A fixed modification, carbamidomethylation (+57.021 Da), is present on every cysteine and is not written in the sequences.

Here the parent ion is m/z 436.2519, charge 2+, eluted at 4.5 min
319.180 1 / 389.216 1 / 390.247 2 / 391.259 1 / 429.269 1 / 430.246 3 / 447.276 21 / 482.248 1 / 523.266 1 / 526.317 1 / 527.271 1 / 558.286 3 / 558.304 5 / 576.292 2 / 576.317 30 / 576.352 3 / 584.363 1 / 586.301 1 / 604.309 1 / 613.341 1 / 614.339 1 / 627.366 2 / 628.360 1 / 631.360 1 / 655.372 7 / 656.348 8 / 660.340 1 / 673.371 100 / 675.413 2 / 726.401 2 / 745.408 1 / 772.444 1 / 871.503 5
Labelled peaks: 390.247 is y3+; 576.317 is y5+; 673.371 is y6+; 772.444 is y7+; 430.246 is y4-NH3+; 558.304 is y5-H2O+; 656.348 is y6-NH3+; 871.503 is precursor+
Match: VVPEGSKR, probable, 95%
Modified residues: none
Chemical formula: C37H66N12O12
Monoisotopic mass: 870.4923 Da
Intensity explained: 72%
Bonds covered: 4 of 7
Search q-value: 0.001
Measured neutral mass: 870.489 Da
Order not fixed by the main ion series: E4-G5, S6-R8

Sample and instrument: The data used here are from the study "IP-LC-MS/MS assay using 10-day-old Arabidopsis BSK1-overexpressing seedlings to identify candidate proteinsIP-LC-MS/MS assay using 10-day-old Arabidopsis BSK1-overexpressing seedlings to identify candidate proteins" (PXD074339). Species sampled: Arabidopsis thaliana. Sample conditions: material: seedlings; time: 10 days; extract: anti-GFP immunoprecipitation. The proteins had been digested by trypsin. Which instrument and fragmentation? timsTOF Pro and CID.